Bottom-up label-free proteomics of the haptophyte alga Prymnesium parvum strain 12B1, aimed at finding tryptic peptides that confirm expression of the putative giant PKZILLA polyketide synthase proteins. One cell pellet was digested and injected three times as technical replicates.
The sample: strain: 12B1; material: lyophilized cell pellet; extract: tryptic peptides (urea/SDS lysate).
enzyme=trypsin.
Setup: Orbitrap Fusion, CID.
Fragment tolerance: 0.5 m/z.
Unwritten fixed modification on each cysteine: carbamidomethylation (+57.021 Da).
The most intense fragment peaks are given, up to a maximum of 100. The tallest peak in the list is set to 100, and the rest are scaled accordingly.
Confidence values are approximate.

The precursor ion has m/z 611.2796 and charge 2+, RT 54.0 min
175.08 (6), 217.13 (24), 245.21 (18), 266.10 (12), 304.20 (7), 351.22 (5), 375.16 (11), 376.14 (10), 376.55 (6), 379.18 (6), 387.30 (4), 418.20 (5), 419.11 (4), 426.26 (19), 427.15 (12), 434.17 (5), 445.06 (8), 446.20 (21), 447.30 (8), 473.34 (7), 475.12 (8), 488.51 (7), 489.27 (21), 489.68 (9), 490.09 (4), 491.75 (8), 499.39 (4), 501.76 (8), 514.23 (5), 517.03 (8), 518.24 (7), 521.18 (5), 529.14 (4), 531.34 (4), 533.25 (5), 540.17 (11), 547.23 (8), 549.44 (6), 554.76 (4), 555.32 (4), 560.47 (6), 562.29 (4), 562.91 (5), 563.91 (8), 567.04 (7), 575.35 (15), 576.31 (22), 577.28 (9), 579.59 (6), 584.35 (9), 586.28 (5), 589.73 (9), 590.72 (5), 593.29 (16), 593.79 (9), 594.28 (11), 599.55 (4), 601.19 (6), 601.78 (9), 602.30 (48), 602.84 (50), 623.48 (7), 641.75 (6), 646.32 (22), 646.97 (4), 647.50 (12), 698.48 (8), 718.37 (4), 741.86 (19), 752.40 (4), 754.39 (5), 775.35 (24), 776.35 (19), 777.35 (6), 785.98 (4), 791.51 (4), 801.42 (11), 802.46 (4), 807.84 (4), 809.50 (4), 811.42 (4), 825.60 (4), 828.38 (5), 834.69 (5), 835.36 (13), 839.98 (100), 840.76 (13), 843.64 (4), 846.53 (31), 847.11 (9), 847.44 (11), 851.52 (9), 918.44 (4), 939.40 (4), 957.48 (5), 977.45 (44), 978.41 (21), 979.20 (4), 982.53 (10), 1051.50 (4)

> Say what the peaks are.
ion	m/z
precursor-H2O^2	602.30
y9	977.45
y8	846.53
y7	775.35
a2	217.13
b5	576.31
y6	646.32
y9 13C	978.41
y9^2	489.27
y4	446.20
b2	245.21
y5	575.35
y3	375.16
b5 13C	577.28
y2	304.20
y1	175.08
y8-H2O	828.38
b9	918.44

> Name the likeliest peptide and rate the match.
LMMAEAEAAER
Reliability: very strong
Could also be: none

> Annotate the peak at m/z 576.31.
Assignment for m/z 576.31: b5, i.e. the first 5 residues (LMMAE), charge 1+.

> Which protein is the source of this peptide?
Uncharacterized protein (AB1Y20_017757, A0AB34JMN1), residues 93 to 103.

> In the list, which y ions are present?
y1, y2, y3, y4, y5, y6, y7, y8 and y9.

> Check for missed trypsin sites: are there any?
None.